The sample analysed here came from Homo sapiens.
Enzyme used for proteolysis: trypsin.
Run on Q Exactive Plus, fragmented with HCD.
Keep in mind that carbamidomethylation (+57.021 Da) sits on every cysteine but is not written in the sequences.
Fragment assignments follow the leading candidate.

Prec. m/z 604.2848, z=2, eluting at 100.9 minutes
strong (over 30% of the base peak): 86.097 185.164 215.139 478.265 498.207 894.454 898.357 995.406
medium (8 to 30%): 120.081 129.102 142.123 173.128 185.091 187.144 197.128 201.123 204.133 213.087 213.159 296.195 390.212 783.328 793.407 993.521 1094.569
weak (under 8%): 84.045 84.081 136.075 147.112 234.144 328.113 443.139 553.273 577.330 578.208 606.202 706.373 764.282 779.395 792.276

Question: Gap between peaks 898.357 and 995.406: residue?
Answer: A gap of 97.049 fits proline (P), residue mass 97.053.

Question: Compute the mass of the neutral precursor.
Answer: The value is 1206.555 Da, the product of (m/z − 1.00728) and 2.

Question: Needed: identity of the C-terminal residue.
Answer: Residue: lysine (K).

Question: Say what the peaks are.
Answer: 147.112 [y1+ +K] | 204.133 [y2+ +G] | 390.212 [y3+ +W] | 553.273 [y4+ +Y] | 783.328 [y6+ +DD] | 898.357 [y7+ +D] | 995.406 [y8+ +P] | 498.207 [y8++] | 213.159 [b2+ +LV] | 129.102 [y1-H2O+] | 185.164 [a2+] | 185.091 [int. PD-CO] | 197.128 [int. VP] | 213.087 [int. PD] | 328.113 [int. PDD] | 443.139 [int. PDDD] | 606.202 [int. PDDDY] | 792.276 [int. PDDDYW] | 84.081 [Imm-K-NH3] | 86.097 [Imm-L/I] | 136.075 [Imm-Y]

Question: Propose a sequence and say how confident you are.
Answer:
- LVPDDDYWGK, 99%
Likely interfering peptide: ITVTSEVPFSK [z=2] - 215.139 [b2+] | 234.144 [y2+] | 478.265 [y4+] | 577.330 [y5+] | 706.373 [y6+] | 793.407 [y7+] | 894.454 [y8+] | 993.521 [y9+] | 1094.569 [y10+]